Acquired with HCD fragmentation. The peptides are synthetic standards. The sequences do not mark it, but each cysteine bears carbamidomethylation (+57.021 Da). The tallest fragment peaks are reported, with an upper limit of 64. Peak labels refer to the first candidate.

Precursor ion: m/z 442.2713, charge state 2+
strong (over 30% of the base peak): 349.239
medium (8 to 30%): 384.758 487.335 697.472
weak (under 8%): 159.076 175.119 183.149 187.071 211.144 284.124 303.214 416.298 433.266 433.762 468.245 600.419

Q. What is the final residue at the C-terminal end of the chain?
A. R (arginine).

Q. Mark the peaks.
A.
  159.076 a2
  175.119 y1
  183.149 internal PI-CO
  187.071 b2
  211.144 internal PI
  284.124 b3
  303.214 y2
  349.239 y6++
  384.758 y7++
  416.298 y3
  433.266 prec-H2O++
  433.762 prec-NH3++
  468.245 b5
  487.335 y4
  600.419 y5
  697.472 y6

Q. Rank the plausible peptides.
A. DAPIALKR (99%)

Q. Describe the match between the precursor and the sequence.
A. Calculated m/z 442.2716 implies an error of -0.7 ppm.

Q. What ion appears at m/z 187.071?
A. Ion b2 is the peak at m/z 187.071: the first 2 residues (DA), charge 1+.

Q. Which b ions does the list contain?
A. b2, b3 and b5.

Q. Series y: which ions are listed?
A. y1, y2, y3, y4, y5, y6 and y7.